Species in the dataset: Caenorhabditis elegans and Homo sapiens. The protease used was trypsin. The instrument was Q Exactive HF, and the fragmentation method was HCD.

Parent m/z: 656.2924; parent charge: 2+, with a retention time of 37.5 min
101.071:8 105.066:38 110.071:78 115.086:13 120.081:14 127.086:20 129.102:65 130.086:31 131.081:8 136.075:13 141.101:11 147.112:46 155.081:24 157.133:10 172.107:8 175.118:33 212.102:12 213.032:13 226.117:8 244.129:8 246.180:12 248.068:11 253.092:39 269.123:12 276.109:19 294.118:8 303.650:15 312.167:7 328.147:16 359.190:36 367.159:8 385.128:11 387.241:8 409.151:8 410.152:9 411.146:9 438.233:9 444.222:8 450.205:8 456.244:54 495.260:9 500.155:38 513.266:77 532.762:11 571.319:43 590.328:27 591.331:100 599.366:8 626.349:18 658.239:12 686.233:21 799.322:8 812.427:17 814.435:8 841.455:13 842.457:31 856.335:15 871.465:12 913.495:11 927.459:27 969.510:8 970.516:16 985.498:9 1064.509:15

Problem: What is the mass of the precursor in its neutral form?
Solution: It is 1310.570 Da, since (m/z − 1.00728) × 2 gives that value.

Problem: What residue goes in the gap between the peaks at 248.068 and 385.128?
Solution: Taking the difference yields 137.060, in agreement with histidine (H), residue mass 137.059.

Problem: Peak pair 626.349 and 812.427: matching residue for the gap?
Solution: The gap amounts to 186.078; the matching residue is tryptophan (W) at residue mass 186.079.

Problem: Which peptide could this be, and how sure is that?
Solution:
* SC(+57.02)HDWIGPPDK: 99%

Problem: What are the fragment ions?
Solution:
- y1, 147.112
- y3, 359.190
- y4, 456.244
- y5, 513.266
- y6, 626.349
- y7, 812.427
- y8, 927.459
- y9, 1064.509
- y9²⁺, 532.762
- b2, 248.068
- b3, 385.128
- b4, 500.155
- b5, 686.233
- b6, 799.322
- b7, 856.335
- y1-H2O, 129.102
- y1-NH3, 130.086
- y2-H2O, 244.129
- y4-H2O, 438.233
- y5-H2O, 495.260
- a5, 658.239
- int GP-CO, 127.086
- int GP, 155.081
- int HD, 253.092
- int GPPD, 367.159
- imm H, 110.071

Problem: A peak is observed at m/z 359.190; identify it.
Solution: m/z 359.190 is assigned as y3, that is, the last 3 residues (PDK), charge 1+.